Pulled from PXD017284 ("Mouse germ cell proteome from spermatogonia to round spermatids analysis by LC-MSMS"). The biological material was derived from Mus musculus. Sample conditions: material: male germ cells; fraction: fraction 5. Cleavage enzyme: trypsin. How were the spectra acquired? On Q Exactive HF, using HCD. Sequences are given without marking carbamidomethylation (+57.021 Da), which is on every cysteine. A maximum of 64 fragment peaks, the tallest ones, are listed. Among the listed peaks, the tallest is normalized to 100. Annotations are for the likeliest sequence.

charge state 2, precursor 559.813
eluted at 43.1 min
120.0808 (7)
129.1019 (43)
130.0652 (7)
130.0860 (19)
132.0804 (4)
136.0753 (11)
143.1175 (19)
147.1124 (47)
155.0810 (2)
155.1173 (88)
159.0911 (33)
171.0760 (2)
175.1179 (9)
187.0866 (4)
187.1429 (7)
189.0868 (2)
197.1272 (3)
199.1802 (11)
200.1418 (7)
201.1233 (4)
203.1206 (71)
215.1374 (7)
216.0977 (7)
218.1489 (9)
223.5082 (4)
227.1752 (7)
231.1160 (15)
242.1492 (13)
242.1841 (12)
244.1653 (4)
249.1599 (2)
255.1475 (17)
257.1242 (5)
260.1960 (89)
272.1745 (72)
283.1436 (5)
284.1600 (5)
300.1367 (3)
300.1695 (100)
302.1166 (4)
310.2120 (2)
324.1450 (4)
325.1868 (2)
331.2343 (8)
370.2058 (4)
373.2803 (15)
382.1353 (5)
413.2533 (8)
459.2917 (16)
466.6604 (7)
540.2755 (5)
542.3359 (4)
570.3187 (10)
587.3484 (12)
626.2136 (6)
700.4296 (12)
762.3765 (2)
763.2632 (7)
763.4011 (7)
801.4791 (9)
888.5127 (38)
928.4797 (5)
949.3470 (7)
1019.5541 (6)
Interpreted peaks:
m/z 203.12: a2
m/z 147.11: y1
m/z 129.10: y1-H2O
m/z 888.51: y9
m/z 130.09: y1-NH3
m/z 459.29: y5
m/z 231.12: b2
m/z 242.15: internal GAL
m/z 587.35: y6
m/z 700.43: y7
m/z 570.32: y6-NH3
m/z 218.15: y2
m/z 801.48: y8
m/z 331.23: y3
m/z 1019.55: y10
m/z 257.12: internal QGA
m/z 201.12: y2-NH3
m/z 370.21: internal LQGA
m/z 300.14: b3-H2O
Putative peptide: VMSTLQGALAK
Conf.: 99%
Modified residues: none | Monoisotopic mass: 1117.6165 Da | Share of listed intensity explained: 35% | Bond coverage: 9 of 10 | Protein's organism: Mus musculus | Observed mass: 1117.611 Da | Order not fixed by the main ion series: G7-A8